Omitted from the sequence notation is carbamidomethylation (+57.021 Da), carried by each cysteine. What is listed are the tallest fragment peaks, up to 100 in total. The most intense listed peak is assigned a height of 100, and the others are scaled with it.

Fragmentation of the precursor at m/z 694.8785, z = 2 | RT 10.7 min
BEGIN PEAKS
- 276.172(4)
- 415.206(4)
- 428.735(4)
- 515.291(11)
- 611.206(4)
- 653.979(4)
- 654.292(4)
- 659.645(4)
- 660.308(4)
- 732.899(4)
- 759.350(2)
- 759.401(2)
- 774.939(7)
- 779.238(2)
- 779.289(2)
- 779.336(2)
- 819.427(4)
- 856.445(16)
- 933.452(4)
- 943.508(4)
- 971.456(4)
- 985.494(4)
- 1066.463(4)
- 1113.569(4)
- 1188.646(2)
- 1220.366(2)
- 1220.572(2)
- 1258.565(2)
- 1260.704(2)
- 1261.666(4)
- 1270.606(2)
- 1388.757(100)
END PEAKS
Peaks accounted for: 759.401 -> y_7, 856.445 -> y_8 +P, 428.735 -> y_8 2+, 985.494 -> y_9 +E, 1113.569 -> y_10 +K, 276.172 -> b_2 +KF, 515.291 -> b_4-H2O, 1388.757 -> p
ID: KFKEPGDVELAR (90%)
Modifications: none; Molecular formula: C62H101N17O19; Calculated mass: 1387.7460 Da; Cleavages seen: 4 of 11; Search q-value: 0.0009; Observed mass: 1387.742 Da; Residues the ladder does not order: K1-F2, G6-R12

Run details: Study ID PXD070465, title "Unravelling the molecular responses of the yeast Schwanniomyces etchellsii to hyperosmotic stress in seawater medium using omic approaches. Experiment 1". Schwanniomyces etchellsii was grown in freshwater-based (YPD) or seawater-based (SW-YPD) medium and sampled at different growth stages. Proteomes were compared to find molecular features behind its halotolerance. Digestion was done with trypsin. What were the spectra measured on? TripleTOF 6600+.